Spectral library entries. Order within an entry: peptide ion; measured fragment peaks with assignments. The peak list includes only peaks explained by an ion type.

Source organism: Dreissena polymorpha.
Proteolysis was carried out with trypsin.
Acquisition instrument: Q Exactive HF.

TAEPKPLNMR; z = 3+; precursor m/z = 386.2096
630.3383 ... 100 y(5)
145.0970 ... 53 a(2)
86.0969 ... 34 imm L/I
175.1190 ... 33 y(1)
173.0922 ... 31 b(2)
84.0813 ... 29 imm K-NH3
226.1542 ... 25 int. PK
84.0448 ... 20 imm E-H2O
102.0552 ... 15 imm E
483.7634 ... 13 y(8)-H2O^2+
533.2858 ... 8 y(4)
420.2022 ... 7 y(3)
112.0872 ... 4 imm R-NH3
201.0877 ... 4 int. AE
315.6735 ... 4 y(5)^2+
379.7228 ... 4 y(6)^2+
613.3083 ... 4 y(5)-NH3
158.0927 ... 3 y(1)-NH3
855.4843 ... 3 y(7)
428.2460 ... 3 y(7)^2+
758.4302 ... 3 y(6)
155.0811 ... 3 b(2)-H2O
228.1347 ... 2 int. LN
How sure: secure